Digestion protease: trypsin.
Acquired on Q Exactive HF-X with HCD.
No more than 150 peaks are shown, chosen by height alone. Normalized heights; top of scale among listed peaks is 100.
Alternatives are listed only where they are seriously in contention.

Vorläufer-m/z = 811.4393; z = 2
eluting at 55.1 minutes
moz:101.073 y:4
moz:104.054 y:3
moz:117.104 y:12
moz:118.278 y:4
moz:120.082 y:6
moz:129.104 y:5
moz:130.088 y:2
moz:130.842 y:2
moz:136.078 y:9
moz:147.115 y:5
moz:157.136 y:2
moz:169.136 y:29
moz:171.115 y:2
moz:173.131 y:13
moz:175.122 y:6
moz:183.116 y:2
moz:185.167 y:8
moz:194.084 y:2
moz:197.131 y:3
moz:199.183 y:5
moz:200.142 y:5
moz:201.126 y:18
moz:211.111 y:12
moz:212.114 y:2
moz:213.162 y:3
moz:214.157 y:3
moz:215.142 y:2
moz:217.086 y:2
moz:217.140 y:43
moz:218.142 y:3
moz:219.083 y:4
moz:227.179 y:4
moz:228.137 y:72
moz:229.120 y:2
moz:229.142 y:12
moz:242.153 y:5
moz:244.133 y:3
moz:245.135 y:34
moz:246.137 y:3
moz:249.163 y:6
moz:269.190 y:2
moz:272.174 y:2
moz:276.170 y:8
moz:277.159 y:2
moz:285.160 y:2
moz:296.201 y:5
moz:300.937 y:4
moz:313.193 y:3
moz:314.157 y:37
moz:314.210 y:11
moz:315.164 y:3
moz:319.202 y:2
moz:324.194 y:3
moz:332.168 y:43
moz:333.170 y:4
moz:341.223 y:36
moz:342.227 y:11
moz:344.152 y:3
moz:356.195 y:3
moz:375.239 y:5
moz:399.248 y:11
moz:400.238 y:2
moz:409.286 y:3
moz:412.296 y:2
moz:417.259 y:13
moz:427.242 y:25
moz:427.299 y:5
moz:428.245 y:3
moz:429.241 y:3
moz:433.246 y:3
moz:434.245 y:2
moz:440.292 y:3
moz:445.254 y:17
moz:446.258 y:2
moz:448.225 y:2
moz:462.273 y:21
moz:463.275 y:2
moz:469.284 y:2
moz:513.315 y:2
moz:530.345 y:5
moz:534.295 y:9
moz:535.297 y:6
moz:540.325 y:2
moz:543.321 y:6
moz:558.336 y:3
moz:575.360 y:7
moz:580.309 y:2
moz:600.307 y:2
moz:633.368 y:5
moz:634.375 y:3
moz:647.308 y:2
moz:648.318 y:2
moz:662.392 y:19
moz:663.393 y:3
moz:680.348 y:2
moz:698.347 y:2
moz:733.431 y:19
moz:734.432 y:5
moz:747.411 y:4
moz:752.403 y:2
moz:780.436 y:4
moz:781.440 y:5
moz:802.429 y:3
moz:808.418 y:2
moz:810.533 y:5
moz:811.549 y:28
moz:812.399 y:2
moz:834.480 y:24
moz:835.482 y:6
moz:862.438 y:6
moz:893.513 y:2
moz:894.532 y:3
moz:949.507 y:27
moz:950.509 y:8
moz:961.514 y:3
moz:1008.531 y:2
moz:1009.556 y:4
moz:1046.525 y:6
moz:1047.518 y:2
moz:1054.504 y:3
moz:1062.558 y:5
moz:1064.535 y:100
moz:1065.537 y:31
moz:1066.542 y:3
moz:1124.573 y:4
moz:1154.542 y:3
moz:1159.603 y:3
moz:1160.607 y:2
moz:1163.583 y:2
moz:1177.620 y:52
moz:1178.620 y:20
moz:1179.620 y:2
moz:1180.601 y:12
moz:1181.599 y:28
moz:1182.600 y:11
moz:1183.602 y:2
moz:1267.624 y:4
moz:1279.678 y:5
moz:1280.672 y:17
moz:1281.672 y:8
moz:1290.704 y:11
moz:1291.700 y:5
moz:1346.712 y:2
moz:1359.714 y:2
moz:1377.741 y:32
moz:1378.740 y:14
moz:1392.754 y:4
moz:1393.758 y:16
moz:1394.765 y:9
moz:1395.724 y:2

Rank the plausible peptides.
LMSLIDDTASISVTR - very high

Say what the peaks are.
104.054 -> immonium M, 173.131 -> internal SL-CO, 175.122 -> y1+, 183.116 -> internal SL-H2O, 199.183 -> internal LI-CO, 201.126 -> internal SL, 217.086 -> internal DT, 217.140 -> a2+, 218.142 -> a2+ isotope, 219.083 -> internal MS, 227.179 -> internal LI, 229.120 -> internal ID, 245.135 -> b2+, 246.137 -> b2+ isotope, 276.170 -> y2+, 296.201 -> internal SLI-H2O, 314.157 -> b3-H2O+, 314.210 -> internal SLI, 332.168 -> b3+, 333.170 -> b3+ isotope, 344.152 -> internal IDD, 375.239 -> y3+, 417.259 -> a4+, 427.242 -> b4-H2O+, 428.245 -> b4-H2O+ isotope, 429.241 -> internal SLID, 445.254 -> b4+, 446.258 -> b4+ isotope, 462.273 -> y4+, 463.275 -> y4+ isotope, 530.345 -> a5+, 540.325 -> b5-H2O+, 558.336 -> b5+, 575.360 -> y5+, 580.309 -> y11-H2O++, 662.392 -> y6+, 663.393 -> y6+ isotope, 733.431 -> y7+, 734.432 -> y7+ isotope, 802.429 -> prec-H2O++, 834.480 -> y8+, 835.482 -> y8+ isotope, 949.507 -> y9+, 950.509 -> y9+ isotope, 1046.525 -> y10-H2O+, 1064.535 -> y10+, 1065.537 -> y10+ isotope, 1066.542 -> y10+ 2nd isotope, 1159.603 -> y11-H2O+, 1160.607 -> y11-H2O+ isotope, 1177.620 -> y11+, 1178.620 -> y11+ isotope, 1179.620 -> y11+ 2nd isotope, 1290.704 -> y12+, 1291.700 -> y12+ isotope, 1346.712 -> b13+, 1377.741 -> y13+, 1378.740 -> y13+ isotope
Likely interfering peptide: VQLVGDDLFVTNTAK, 2+, precursor 810.45. Ions: 147.115 -> y1+, 228.137 -> b2+, 319.202 -> y3+, 341.223 -> b3+, 433.246 -> y4+, 440.292 -> b4+, 534.295 -> y5+, 633.368 -> y6+, 780.436 -> y7+, 1180.601 -> y11+, 1279.678 -> y12+, 1392.754 -> y13+